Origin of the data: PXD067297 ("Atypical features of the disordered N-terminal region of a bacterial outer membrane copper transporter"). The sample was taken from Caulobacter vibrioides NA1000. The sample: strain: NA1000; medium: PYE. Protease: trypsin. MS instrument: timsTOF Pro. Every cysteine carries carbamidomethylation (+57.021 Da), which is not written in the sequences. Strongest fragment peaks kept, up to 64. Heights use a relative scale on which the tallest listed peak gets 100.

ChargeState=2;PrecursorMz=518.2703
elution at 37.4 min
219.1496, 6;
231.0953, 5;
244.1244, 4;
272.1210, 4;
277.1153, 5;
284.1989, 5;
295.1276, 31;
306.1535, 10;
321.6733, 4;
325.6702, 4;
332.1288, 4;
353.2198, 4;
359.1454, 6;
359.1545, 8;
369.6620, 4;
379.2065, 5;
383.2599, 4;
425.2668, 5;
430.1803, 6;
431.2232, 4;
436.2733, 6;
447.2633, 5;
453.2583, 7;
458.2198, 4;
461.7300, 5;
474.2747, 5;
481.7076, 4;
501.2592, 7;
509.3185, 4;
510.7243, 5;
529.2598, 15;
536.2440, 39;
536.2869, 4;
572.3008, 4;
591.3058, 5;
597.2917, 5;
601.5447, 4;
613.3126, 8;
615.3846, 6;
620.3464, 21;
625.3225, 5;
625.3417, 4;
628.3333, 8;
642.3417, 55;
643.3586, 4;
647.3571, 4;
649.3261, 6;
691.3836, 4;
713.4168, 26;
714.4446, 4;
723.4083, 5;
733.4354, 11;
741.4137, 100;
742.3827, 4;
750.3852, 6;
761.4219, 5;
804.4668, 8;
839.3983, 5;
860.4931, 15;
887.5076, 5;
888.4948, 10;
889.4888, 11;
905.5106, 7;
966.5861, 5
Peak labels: b2 (244.12), y2-H2O (277.12), y2 (295.13), b6++ (321.67), b3 (359.15), b4 (458.22), b5 (529.26), b6-NH3 (625.32), b6 (642.34), a7 (713.42), b7-H2O (723.41), b7 (741.41), b8 (888.49)
Sequence: KDDVALVFE [0.99]
Mods: none
Monoisotopic mass: 1034.5284 Da
Precursor mass error: -2.3 ppm
Intensity explained: 45%
Source protein: Acetyl-coenzyme A synthetase (acsA, Q9A2I0)
Observed mass: 1034.526 Da
Cleavage: one end was not made by the enzyme
Residues the ladder does not order: K1-D2